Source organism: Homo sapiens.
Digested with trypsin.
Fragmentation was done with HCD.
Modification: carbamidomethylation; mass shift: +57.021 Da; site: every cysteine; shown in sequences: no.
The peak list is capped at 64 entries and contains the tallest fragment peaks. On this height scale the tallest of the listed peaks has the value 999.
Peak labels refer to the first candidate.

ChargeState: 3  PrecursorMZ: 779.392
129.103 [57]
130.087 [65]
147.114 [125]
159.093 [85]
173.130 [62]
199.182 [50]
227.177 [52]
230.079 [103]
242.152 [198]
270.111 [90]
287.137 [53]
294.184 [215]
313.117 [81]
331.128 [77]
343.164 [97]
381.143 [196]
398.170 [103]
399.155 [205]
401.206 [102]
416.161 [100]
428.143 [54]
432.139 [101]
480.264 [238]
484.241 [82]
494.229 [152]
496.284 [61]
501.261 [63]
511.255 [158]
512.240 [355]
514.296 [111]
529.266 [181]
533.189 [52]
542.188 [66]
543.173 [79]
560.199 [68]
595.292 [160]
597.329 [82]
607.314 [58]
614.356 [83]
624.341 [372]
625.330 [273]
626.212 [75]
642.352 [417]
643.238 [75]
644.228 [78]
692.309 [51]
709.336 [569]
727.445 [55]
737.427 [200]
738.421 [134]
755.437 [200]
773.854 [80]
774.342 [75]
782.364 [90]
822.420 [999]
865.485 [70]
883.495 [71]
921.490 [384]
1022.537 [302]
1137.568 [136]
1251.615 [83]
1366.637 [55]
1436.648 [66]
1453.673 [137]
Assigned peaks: y1 147.114, y2 294.184, y3 480.264, y4 595.292, y5 709.336, y6 822.420, y7 921.490, y8 1022.537, y9 1137.568, y10 1251.615, y11 1366.637, y12 1453.673, b3 287.137, b5 529.266, b6 642.352, b7 755.437, b8 883.495, y1-H2O 129.103, y1-NH3 130.087, y5-NH3 692.309, y12-NH3 1436.648, y13-H2O++ 782.364, b3-NH3 270.111, b4-H2O 398.170, b4-NH3 399.155, b5-H2O 511.255, b5-NH3 512.240, b6-H2O 624.341, b6-NH3 625.330, b7-H2O 737.427, b8-H2O 865.485, a6 614.356, a7 727.445, internal LL-CO 199.182, internal LL 227.177, internal DN 230.079, internal IQ 242.152, internal QSD-H2O 313.117, internal QSD 331.128, internal IND 343.164, internal GTEL 401.206, internal NDW 416.161, internal SDND 432.139, immonium W 159.093
First choice: QGTELLIQSDNDTVINDWFK, 0.99
Elemental formula: C103H158N26O36 | Bond coverage: 16 of 19 | Neutral mass: 2335.154 Da